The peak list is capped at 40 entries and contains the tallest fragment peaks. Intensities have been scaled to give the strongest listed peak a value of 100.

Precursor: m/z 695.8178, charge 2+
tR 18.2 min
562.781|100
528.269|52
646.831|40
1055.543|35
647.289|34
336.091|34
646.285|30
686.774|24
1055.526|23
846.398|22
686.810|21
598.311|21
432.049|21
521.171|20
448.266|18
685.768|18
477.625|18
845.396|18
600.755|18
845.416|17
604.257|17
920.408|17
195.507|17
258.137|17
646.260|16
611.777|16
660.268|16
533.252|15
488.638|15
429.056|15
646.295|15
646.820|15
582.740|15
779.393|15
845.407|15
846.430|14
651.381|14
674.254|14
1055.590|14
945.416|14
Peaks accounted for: y4 (533.252) | y8 (845.396) | y10 (1055.543) | y10 2+ (528.269) | y11 2+ (611.777) | y12 2+ (647.289) | b3 (336.091) | b7 (660.268) | y11-H3PO4 2+ (562.781) | y12-H3PO4 2+ (598.311) | parent-H3PO4 2+ (646.831) | parent-H2O 2+ (686.810)
Best hit: PAS[+79.9663]PIGGPTQEEK, 99%
Modifications: phosphorylation on S3; Formula: C56H92N15O24P; Matched intensity: 45%; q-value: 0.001; Species: Homo sapiens; Residues whose order the peaks leave open: P4-I5, P8-T9, Q10-K13

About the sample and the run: The sample was prepared from Homo sapiens. Experimental condition: strain: HEK293T; material: cell lysate; extract: TiO2 phosphopeptide enrichment; genotype: GFP only (control). Protease used: trypsin.